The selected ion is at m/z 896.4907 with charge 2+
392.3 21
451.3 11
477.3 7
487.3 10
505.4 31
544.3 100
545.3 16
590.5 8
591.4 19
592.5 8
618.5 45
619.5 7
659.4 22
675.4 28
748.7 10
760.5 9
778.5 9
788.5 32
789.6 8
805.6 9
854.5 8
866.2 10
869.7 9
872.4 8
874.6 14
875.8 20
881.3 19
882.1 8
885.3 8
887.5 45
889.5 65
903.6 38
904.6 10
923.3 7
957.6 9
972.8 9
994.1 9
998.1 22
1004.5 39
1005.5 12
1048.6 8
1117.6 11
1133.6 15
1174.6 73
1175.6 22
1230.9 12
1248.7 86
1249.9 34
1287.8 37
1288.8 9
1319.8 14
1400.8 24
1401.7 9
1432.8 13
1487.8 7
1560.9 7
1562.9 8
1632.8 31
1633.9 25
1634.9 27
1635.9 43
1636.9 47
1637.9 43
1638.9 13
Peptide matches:
1. [+304.2071]-SLLGIDTEDAIQGR (almost certain)
Mods: a TMTpro tag on the N-terminus; Molecular formula: C70[13C]7H131N19[15N]2O27; Mass error: -1.7 ppm; Cleavages seen: 11 of 13; Observed mass: 1790.967 Da; Residues the ladder does not order: T7-E8, G13-R14
Explained peaks:
544.3: y5
1248.7: b9
1174.6: y11
889.5: y8
887.5: p-H2O(2+)
618.5: b3
1004.5: y9
903.6: b6
1287.8: y12
1249.9: b9 isotope
788.5: b5
505.4: b2
675.4: b4
1400.8: y13
1175.6: y11 isotope
659.4: y6
392.3: b1
545.3: y5 isotope
1133.6: b8
1319.8: b10
1432.8: b11
1005.5: y9 isotope
1117.6: y10
487.3: b2-H2O
904.6: b6 isotope
1288.8: y12 isotope
1401.7: y13 isotope
760.5: a5
789.6: b5 isotope
590.5: a3
872.4: y8-NH3
1560.9: b12
619.5: b3 isotope
477.3: a2

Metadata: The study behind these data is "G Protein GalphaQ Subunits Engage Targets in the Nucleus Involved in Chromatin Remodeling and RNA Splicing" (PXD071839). organism=Homo sapiens. Recorded for this sample: strain: HEK293A; material: cells; extract: streptavidin pulldown of biotinylated proteins; multiplexed conditions: Galphaq(Q209L)-TurboID, Galphaq(wild type)-TurboID, TurboID-CaaX control. The proteins had been digested by trypsin. MS2 spectra: CID, acquired on Orbitrap Fusion. Expect fragment mass errors of up to 0.5 m/z.